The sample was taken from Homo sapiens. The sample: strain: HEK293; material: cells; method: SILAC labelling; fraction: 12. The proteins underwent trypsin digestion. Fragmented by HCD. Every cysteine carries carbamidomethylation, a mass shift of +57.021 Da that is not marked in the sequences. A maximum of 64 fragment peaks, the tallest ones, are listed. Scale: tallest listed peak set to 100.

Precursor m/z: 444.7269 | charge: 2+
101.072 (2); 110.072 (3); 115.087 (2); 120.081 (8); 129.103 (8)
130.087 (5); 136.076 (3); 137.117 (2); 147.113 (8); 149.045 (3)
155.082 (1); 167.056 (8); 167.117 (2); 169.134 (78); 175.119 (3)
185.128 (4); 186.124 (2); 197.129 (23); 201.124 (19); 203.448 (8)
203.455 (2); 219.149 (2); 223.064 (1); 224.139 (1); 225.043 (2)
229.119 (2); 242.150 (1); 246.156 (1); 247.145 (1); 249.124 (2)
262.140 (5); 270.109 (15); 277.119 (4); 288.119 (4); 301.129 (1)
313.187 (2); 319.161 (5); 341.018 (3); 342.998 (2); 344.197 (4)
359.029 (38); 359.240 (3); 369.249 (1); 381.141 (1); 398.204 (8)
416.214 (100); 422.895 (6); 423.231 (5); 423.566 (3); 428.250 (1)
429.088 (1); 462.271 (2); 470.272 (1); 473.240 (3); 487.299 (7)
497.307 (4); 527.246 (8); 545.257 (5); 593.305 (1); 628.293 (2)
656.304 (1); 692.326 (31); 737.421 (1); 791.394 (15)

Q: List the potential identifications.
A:
#1 PVFEPGDK [99%]

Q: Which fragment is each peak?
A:
ion	m/z
imm F	120.081
y1-H2O	129.103
y1-NH3	130.087
y1	147.113
int PG	155.082
a2	169.134
b2	197.129
int VF-CO	219.149
int VF	247.145
int FE-CO	249.124
y2	262.140
int PGD	270.109
int FE	277.119
y3	319.161
b3	344.197
y4-H2O	398.204
y4	416.214
b4	473.240
y5-H2O	527.246
y5	545.257
y6	692.326
y7	791.394

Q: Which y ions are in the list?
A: y1, y2, y3, y4, y5, y6 and y7.